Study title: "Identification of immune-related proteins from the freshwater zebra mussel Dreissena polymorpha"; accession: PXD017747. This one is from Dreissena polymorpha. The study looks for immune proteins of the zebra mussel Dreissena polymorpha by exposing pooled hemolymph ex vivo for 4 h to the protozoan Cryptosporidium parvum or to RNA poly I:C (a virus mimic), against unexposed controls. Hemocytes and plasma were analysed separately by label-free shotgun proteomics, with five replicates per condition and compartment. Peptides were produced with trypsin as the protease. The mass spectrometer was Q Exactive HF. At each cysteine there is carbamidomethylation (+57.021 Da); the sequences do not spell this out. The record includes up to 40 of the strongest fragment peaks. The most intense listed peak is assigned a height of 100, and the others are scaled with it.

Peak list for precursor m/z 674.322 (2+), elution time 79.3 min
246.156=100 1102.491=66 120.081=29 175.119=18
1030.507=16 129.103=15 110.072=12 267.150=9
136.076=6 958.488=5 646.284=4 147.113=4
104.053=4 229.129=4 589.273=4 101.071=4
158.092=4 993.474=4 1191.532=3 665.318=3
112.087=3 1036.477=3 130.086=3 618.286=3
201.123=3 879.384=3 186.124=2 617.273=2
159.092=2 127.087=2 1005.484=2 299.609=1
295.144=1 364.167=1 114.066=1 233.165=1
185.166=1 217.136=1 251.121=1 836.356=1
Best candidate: FFSIELPMDAR with a sodium ion in place of a proton (+21.982 Da); the site is not settled (90%)
Precursor neutral mass: 1346.629 Da
Interpreted peaks:
104.053	imm M
112.087	imm R-17
120.081	imm F
158.092	y_1-17
175.119	y_1
201.123	internal SI
229.129	y_2-17
246.156	y_2
267.150	a_2
295.144	b_2
364.167	b_3-18
589.273	y_5
618.286	a_5
646.284	b_5
665.318	parent-18(2+)
836.356	y_7-17
1036.477	y_9-17
1102.491	b_9